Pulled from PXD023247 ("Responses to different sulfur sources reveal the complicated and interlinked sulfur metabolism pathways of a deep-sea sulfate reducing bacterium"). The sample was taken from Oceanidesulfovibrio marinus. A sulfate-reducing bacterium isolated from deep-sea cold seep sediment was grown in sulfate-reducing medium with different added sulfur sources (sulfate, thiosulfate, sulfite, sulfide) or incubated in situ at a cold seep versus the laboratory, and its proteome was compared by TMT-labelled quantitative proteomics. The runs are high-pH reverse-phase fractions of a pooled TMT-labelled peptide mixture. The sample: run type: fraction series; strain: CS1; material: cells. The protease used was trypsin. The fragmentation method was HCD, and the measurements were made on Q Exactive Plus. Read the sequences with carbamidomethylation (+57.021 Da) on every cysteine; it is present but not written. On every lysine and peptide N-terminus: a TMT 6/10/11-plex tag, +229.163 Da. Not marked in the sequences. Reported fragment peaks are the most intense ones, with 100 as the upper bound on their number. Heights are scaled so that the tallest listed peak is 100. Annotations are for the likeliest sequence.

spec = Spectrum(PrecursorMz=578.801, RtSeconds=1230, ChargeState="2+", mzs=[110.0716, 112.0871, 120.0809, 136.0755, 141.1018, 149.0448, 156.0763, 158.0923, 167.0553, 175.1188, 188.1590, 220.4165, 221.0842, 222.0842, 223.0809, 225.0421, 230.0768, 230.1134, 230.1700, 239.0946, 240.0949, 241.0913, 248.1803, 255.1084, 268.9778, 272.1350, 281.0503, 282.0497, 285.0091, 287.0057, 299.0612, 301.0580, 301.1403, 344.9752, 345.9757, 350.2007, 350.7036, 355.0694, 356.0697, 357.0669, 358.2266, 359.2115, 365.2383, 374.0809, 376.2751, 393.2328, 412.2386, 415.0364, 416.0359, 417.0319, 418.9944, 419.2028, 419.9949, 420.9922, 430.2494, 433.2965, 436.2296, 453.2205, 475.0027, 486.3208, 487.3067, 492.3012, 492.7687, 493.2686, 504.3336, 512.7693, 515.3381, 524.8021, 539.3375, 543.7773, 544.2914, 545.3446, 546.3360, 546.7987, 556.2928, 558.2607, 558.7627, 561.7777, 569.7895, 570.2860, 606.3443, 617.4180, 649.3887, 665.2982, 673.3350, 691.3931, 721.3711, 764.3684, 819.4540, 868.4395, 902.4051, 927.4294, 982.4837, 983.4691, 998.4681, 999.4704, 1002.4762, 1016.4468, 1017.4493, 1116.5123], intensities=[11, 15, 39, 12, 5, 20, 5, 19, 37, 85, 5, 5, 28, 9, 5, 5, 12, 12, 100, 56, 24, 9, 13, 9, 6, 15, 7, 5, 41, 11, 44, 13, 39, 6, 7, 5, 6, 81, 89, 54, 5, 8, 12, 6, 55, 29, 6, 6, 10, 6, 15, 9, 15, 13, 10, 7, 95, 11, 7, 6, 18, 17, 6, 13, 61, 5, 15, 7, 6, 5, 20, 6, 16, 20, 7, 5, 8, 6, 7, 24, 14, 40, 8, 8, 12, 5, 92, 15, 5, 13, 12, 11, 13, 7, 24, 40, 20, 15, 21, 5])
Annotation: 175.1188 -> y1 +R, 436.2296 -> y3 +FN, 665.2982 -> y5 +ND, 764.3684 -> y6 +V, 393.2328 -> b1 +Y, 492.3012 -> b2 +V, 606.3443 -> b3 +N, 721.3711 -> b4 +D, 868.4395 -> b5 +F, 982.4837 -> b6 +N, 158.0923 -> y1-NH3, 272.1350 -> y2-NH3, 419.2028 -> y3-NH3, 365.2383 -> a1, 569.7895 -> prec-H2O 2+, 570.2860 -> prec-NH3 2+, 112.0871 -> R-NH3 immonium, 120.0809 -> F immonium, 136.0755 -> Y immonium, 230.1700 -> tag ion
Best candidate: YVNDFNR (98%)
Theoretical neutral mass: 1155.5876 Da | Bond coverage: 6 of 6 | Observed mass: 1155.587 Da | Stretches of unproven order: none